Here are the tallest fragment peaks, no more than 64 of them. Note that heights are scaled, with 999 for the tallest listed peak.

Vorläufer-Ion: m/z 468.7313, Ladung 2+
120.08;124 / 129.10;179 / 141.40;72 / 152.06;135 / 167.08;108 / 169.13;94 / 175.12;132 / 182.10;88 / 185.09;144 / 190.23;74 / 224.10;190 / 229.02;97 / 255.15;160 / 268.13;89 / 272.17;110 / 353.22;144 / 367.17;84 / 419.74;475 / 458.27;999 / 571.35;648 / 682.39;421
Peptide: S[Phospho]PTLSVPR, very likely, 95%
Mods: phosphorylation on S1
Calculated mass: 935.4477 Da
Protein: Max-like protein X (MLX, Q9UH92)
Protein positions: 48-55
Species: Homo sapiens
Observed mass: 935.448 Da
Ion assignments: {"458.27": "y4", "571.35": "y5", "419.74": "precursor-H3PO4²⁺", "255.15": "y2-NH3", "175.12": "y1", "272.17": "y2", "167.08": "b2-H3PO4", "268.13": "b3-H3PO4"}

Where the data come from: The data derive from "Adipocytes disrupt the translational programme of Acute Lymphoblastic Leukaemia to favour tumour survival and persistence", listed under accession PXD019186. The sample analysed here came from Homo sapiens. The study asks how bone marrow adipocytes change the signalling of acute lymphoblastic leukaemia cells. Nalm-6 cells were co-cultured with 3T3-L1 adipocytes or pre-adipocytes for 24 or 72 h, then profiled by label-free phosphoproteomics. There were two biological replicates per condition, each injected twice. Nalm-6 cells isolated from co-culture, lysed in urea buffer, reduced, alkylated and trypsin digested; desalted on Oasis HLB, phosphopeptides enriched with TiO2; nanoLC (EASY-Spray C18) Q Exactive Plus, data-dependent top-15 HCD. Sample conditions: strain: Nalm-6; material: leukaemia cells isolated from co-culture; health: acute lymphoblastic leukaemia; medium: RPMI 1640 with 10% FBS; extract: phosphopeptides (TiO2 enrichment). Proteins were cut into peptides with trypsin.